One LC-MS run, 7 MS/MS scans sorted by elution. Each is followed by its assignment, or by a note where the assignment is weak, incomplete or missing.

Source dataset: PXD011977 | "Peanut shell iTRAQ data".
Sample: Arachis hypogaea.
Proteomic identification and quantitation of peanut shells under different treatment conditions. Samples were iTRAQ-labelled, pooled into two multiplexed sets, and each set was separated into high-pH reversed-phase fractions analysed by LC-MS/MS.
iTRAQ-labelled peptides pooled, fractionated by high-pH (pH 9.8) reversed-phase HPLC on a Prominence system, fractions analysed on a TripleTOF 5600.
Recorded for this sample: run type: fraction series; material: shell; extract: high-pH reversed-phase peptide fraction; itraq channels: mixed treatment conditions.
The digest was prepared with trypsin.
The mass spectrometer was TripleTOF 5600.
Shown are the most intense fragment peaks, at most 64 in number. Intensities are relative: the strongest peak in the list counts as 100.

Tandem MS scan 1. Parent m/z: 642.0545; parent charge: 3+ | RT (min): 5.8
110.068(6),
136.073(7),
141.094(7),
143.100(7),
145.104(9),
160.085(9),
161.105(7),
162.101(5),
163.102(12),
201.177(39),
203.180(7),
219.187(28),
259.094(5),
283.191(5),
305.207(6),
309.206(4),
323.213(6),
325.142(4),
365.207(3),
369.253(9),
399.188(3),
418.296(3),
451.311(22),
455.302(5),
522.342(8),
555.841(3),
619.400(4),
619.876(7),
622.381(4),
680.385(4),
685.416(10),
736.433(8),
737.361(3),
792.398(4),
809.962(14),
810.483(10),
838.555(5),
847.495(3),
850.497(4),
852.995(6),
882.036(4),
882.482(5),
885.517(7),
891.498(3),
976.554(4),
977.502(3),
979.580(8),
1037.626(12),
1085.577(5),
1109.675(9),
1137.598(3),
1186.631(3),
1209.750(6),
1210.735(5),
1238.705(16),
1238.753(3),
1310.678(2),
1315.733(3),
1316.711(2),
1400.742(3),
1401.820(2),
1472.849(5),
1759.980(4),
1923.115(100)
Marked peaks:
| m/z | ion |
|---|---|
| 451.31 | y1+ +K[iTRAQ8plex] |
| 685.42 | y3+ +YA |
| 1085.58 | y7+ |
| 1186.63 | y8+ +T |
| 838.56 | b2+ +[iTRAQ8plex]-K[iTRAQ8plex]T |
| 455.30 | b3++ +A |
| 1109.68 | b5+ +EA |
| 1238.71 | b6+ +E |
| 1472.85 | b8+ +YA |
ID: [iTRAQ8plex]-K[iTRAQ8plex]TAEAEYAK[iTRAQ8plex] as its M+1 isotope [75%]; or anything else [25%]
Neutral mass: 1923.142 Da (M+1 peak)

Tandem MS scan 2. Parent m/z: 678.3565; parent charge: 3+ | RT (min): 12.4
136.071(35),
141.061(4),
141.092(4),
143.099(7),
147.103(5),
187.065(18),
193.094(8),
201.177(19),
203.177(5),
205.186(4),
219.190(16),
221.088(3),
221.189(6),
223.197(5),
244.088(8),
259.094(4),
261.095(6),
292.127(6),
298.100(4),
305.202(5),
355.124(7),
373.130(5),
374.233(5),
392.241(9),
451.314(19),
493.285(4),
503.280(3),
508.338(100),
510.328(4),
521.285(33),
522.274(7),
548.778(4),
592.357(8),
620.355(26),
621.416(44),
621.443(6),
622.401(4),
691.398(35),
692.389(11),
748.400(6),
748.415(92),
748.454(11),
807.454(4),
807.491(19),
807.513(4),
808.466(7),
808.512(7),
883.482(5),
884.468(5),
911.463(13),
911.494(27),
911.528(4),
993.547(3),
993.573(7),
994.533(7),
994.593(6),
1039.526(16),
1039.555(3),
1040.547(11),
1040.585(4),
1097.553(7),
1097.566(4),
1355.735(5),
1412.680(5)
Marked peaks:
| m/z | ion |
|---|---|
| 451.31 | y1+ +K[iTRAQ8plex] |
| 508.34 | y2+ +G |
| 621.42 | y3+ +L |
| 807.49 | y5+ +GE |
| 993.55 | y7+ +GE |
| 392.24 | b1+ +[iTRAQ8plex]-S |
| 521.29 | b2+ +E |
| 620.36 | b3+ +V |
| 691.40 | b4+ +A |
| 748.42 | b5+ +G |
| 911.46 | b6+ +Y |
| 1039.53 | b7+ +Q |
| 503.28 | b2-H2O+ |
| 493.29 | a2+ |
| 592.36 | a3+ |
| 883.48 | a6+ |
| 292.13 | internal YQ |
ID: [iTRAQ8plex]-SEVAGYQGEGELGK[iTRAQ8plex] as its M+1 isotope [80%]; or anything else [20%]
Neutral mass: 2032.048 Da (M+1 peak)

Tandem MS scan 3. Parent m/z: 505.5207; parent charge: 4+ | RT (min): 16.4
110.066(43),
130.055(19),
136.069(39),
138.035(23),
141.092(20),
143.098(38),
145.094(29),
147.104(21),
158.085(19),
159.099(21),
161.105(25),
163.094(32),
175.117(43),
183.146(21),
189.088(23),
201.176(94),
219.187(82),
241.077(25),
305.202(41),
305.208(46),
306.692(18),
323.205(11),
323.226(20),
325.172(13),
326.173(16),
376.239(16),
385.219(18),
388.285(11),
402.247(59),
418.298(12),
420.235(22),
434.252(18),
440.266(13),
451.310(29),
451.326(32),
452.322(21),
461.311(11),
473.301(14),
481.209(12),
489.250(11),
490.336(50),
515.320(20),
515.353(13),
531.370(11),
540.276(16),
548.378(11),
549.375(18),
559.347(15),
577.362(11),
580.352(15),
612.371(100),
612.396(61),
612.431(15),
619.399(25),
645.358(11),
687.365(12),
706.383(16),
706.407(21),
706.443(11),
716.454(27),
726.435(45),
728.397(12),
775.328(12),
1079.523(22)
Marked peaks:
| m/z | ion |
|---|---|
| 175.12 | y1+ +R |
| 402.25 | y3+ +NL |
| 515.32 | y4+ +I |
| 612.37 | y5+ +P |
| 306.69 | y5++ |
| 726.44 | y6+ +N |
| 490.34 | b2+ +K[iTRAQ8plex]G |
| 577.36 | b3+ +S |
| 706.41 | b4+ +E |
| 1079.52 | b7+ +EED |
| 385.22 | y3-NH3+ |
| 473.30 | b2-NH3+ |
| 559.35 | b3-H2O+ |
| 549.38 | a3+ |
ID: K[iTRAQ8plex]GSEEEDITNPINLR [95%]
Chemical formula: C78[13C]7H143N24[15N]O31; Bond coverage: 9 of 14; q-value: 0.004; Neutral mass: 2018.054 Da

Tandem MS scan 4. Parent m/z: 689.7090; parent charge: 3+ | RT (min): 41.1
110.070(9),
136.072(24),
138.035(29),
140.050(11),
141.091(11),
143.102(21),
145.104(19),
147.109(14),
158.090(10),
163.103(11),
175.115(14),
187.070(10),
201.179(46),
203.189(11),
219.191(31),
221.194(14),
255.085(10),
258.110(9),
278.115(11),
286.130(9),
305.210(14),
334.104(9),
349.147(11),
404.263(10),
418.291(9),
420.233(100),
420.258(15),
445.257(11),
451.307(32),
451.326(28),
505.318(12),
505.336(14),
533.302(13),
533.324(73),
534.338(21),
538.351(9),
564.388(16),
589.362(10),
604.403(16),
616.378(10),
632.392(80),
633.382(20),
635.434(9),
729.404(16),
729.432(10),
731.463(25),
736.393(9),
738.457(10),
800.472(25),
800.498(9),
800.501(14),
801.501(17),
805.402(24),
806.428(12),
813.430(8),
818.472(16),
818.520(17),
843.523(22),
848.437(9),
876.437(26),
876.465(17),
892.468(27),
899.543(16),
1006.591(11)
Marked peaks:
| m/z | ion |
|---|---|
| 445.26 | y4+ |
| 729.40 | y7+ +NAV |
| 892.47 | y8+ +Y |
| 805.40 | b5+ |
| 876.44 | b6+ +A |
| 736.39 | y14-H2O++ |
ID: [iTRAQ8plex]-VDGNDALAIYNAVQAAR as its M+2 isotope [80%]; or anything else [20%]
Neutral mass: 2066.105 Da (M+2 peak)

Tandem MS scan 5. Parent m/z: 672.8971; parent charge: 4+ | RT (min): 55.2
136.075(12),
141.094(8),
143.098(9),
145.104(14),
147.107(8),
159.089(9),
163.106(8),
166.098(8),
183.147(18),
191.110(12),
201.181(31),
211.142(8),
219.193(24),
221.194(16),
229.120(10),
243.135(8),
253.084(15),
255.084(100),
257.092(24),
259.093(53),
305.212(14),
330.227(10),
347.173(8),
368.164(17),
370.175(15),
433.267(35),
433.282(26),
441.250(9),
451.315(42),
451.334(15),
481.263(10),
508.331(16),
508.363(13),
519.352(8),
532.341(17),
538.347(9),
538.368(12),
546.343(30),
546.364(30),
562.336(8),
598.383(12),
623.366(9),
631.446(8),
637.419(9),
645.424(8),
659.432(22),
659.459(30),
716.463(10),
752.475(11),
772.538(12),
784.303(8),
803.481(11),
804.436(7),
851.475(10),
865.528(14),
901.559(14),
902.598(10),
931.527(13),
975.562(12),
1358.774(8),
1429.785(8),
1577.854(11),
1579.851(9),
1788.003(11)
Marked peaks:
| m/z | ion |
|---|---|
| 451.32 | y1+ +K[iTRAQ8plex] |
| 508.33 | y2+ +G |
| 803.48 | y5+ +SAH |
| 931.53 | y6+ +Q |
| 1358.77 | y9+ +QWI |
| 1429.79 | y10+ +A |
| 433.27 | b1+ +[iTRAQ8plex]-Q |
| 546.36 | b2+ +I |
| 659.43 | b3+ +L |
| 772.54 | b4+ +I |
| 901.56 | b5+ +E |
| 631.45 | a3+ |
| 347.17 | internal FAQ |
| 305.21 | whole tag |
ID: [iTRAQ8plex]-QILIEPIFAQWIQSAHGK[iTRAQ8plex] as its M+1 isotope [90%]
Chemical formula: C112[13C]14H199N31[15N]2O31; Bond coverage: 11 of 17; Neutral mass: 2687.559 Da (M+1 peak)

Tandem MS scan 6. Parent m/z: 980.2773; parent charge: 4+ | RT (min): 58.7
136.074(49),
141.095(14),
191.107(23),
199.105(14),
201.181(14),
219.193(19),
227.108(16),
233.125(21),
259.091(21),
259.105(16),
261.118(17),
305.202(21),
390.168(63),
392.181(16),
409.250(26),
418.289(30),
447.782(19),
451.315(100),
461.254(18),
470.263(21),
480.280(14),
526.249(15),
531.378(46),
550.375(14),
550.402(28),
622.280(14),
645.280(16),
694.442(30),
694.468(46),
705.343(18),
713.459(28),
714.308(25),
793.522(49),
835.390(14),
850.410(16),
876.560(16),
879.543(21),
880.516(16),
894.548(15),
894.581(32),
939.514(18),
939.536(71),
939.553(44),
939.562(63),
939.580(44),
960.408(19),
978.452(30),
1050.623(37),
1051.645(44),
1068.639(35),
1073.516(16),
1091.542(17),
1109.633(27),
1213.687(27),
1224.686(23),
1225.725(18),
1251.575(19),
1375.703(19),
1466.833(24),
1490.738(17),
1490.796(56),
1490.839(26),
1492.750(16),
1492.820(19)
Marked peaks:
| m/z | ion |
|---|---|
| 451.32 | y1+ +K[iTRAQ8plex] |
| 713.46 | y3+ +YV |
| 939.55 | y5+ +PE |
| 1109.63 | y7+ +GL |
| 1224.69 | y8+ +N[Deamidated] |
| 1466.83 | y10+ +EL |
| 418.29 | b1+ +[iTRAQ8plex]-L |
| 531.38 | b2+ +L |
| 694.44 | b3+ +Y |
| 793.52 | b4+ +V |
| 894.55 | b5+ +T |
| 1068.64 | b7+ +SS |
| 1490.80 | b11+ |
| 876.56 | b5-H2O+ |
| 1050.62 | b7-H2O+ |
| 1213.69 | b8-H2O+ |
| 390.17 | internal PYE |
| 136.07 | Y immonium |
ID: [iTRAQ8plex]-LLYVTSSYGSDIPYEVSSSVELN[Deamidated]GLPEYVK[iTRAQ8plex] [80%]; or anything else [20%]
Neutral mass: 3917.080 Da

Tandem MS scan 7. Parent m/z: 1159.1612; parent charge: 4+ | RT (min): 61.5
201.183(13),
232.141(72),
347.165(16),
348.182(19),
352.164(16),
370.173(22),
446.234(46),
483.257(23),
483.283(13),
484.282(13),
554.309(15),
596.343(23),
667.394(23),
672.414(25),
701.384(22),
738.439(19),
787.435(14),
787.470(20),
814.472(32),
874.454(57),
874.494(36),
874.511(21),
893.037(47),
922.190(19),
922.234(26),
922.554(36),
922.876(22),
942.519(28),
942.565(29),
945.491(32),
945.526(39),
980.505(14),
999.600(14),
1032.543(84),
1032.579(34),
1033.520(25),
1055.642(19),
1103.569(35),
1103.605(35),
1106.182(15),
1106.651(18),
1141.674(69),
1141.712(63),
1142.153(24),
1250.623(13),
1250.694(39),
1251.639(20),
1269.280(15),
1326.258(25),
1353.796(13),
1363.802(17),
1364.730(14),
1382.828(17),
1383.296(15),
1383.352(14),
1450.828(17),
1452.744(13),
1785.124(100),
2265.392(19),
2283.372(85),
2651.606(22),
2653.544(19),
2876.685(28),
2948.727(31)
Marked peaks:
| m/z | ion |
|---|---|
| 232.14 | y2+ +GR |
| 347.17 | y3+ +D |
| 446.23 | y4+ +V |
| 672.41 | y6+ +LL |
| 787.44 | y7+ +D |
| 874.45 | y8+ +S |
| 945.49 | y9+ +A |
| 1032.54 | y10+ +S |
| 1103.57 | y11+ +A |
| 1250.62 | y12+ +F |
| 701.38 | b4+ |
| 814.47 | b5+ +I |
| 942.52 | b6+ +Q |
| 893.04 | b11++ |
| 1055.64 | b14++ +PDI |
| 1141.67 | b16++ +TA |
| 1326.26 | b20++ |
| 2948.73 | b23+ +ILA |
| 370.17 | internal PGTN |
| 483.26 | internal PGTNI |
| 596.34 | internal PGTNIL |
ID: [iTRAQ8plex]-GPNQIQPSILK[iTRAQ8plex]PDITAPGTNILAAYSLFASASDLLVDGR as its M+1 isotope [80%]; or [iTRAQ8plex]-GPNQIQPSILK[iTRAQ8plex]PDITAPGTN[Deamidated]ILAAYSLFASASDLLVDGR [5%]
Deamidation and a 13C precursor both add about 1 Da.
Neutral mass: 4632.616 Da (M+1 peak)